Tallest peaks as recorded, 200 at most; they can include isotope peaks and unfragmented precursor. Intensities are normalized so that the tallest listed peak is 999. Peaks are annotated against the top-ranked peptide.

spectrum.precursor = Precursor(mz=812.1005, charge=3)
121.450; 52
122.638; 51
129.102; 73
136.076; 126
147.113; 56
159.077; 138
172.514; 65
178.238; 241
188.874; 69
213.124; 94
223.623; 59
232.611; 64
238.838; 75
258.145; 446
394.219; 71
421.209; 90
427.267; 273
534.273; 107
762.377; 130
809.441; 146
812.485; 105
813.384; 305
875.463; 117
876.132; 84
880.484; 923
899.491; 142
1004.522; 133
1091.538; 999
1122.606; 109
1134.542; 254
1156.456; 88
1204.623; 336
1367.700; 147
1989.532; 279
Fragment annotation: 147.113 [y(1) +K], 809.441 [y(7)], 880.484 [y(8) +A], 1122.606 [y(10) +EI], 1004.522 [y(18)²⁺], 427.267 [b(4)], 899.491 [b(8)], 129.102 [y(1)-H2O]
Candidate sequences:
* KGQLPFVELNGEEIADSSFIIK [0.90]
Monoisotopic mass: 2433.2791 Da
Precursor mass error: +0.2 ppm
Matched intensity: 29%
Cleavages seen: 6 of 21
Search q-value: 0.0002
Taxon: Trichoplusia ni
Measured neutral mass: 2433.280 Da
Order not shown by the fragments: K1-L4, P5-E8, L9-E12, E13-I14, D16-I21

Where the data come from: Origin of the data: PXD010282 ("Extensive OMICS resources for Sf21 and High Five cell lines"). Species listed for the study: Spodoptera frugiperda and Trichoplusia ni. Experimental condition: strain: High Five; material: cells; extract: tryptic peptides, high pH reversed-phase prefractionated; method: MaxQuant Andromeda peak list, HCD FTMS. Protease: trypsin. The software merged each recognised isotope cluster into one peak at charge 1.